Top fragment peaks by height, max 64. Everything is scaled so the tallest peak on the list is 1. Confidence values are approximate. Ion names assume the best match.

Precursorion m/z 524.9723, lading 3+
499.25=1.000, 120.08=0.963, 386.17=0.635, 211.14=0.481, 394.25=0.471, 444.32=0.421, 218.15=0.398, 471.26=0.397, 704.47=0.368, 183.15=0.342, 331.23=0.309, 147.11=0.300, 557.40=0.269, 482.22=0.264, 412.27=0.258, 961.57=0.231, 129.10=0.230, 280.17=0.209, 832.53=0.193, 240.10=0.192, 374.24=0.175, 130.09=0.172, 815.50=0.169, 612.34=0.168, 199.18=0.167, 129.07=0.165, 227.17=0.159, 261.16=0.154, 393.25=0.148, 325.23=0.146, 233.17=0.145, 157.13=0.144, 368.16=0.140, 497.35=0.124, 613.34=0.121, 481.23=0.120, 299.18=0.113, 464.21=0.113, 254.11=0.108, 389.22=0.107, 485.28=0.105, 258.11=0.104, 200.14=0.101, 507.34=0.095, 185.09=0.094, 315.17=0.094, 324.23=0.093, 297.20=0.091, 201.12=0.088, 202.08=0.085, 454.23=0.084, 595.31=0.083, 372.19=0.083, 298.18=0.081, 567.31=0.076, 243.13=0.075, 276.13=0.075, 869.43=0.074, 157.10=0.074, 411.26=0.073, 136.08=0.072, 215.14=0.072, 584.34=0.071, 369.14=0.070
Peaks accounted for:
147.11 → y1
218.15 → y2
331.23 → y3
444.32 → y4
557.40 → y5
704.47 → y6
832.53 → y7
961.57 → y8
185.09 → b2
386.17 → b4
499.25 → b5
612.34 → b6
869.43 → b8
129.10 → y1-H2O
130.09 → y1-NH3
200.14 → y2-H2O
201.12 → y2-NH3
815.50 → y7-NH3
254.11 → b3-H2O
368.16 → b4-H2O
369.14 → b4-NH3
482.22 → b5-NH3
595.31 → b6-NH3
157.10 → a2
471.26 → a5
584.34 → a6
199.18 → internal-LL-CO
202.08 → internal-SN
215.14 → internal-LE-CO
227.17 → internal-LL
233.17 → internal-FI-CO
240.10 → internal-EQ-H2O
243.13 → internal-LE
258.11 → internal-EQ
261.16 → internal-FI
276.13 → internal-QF
315.17 → internal-SNL
374.24 → internal-FIL
389.22 → internal-QFI
120.08 → F immonium
Candidates:
1. PSSNLLEQFILLAK, 0.99
Modified residues: none
Chemical formula: C73H121N17O21
Monoisotopic mass: 1571.8923 Da
Precursor mass error: +1.8 ppm
Bonds covered: 11 of 13
From protein: COP9 signalosome complex subunit 7b (COPS7B, Q9H9Q2)
Order not shown by the fragments: P1-S2, S3-N4

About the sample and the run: Source organism: Homo sapiens. The digest was prepared with trypsin. These are HCD spectra.